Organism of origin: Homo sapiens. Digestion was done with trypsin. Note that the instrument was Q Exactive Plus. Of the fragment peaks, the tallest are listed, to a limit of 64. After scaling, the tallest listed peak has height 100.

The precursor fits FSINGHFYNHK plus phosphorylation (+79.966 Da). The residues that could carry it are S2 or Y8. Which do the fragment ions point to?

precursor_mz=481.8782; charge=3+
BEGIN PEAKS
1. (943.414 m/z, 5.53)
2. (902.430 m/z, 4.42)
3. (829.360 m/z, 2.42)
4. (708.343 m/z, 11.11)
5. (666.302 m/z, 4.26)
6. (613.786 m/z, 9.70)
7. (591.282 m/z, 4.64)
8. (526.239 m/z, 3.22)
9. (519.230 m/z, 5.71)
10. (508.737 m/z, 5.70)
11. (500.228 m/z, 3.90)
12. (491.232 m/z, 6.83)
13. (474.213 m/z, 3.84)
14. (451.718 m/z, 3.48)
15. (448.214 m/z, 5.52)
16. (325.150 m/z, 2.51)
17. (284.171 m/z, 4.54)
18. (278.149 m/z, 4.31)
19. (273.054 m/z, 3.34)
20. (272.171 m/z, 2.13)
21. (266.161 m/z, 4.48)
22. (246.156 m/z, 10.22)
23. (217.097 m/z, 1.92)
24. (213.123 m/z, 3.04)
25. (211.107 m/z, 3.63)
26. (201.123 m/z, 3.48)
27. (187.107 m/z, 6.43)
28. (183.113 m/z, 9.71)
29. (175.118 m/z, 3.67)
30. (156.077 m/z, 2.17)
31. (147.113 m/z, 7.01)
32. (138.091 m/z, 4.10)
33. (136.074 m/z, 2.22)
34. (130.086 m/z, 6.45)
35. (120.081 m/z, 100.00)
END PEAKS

So it is S2: FS(+79.97)INGHFYNHK. Ion(s) y8++ at 508.737, y5 at 708.343 and y7 at 902.430: match for S2, no match for Y8.

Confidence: 0.99
Matched peaks: {"120.08": "imm F", "130.09": "y1-NH3", "136.07": "imm Y", "147.11": "y1", "217.10": "b2-H3PO4", "266.16": "y2-H2O", "284.17": "y2", "451.72": "y7++", "500.23": "y8-NH3++", "508.74": "y8++", "708.34": "y5", "902.43": "y7"}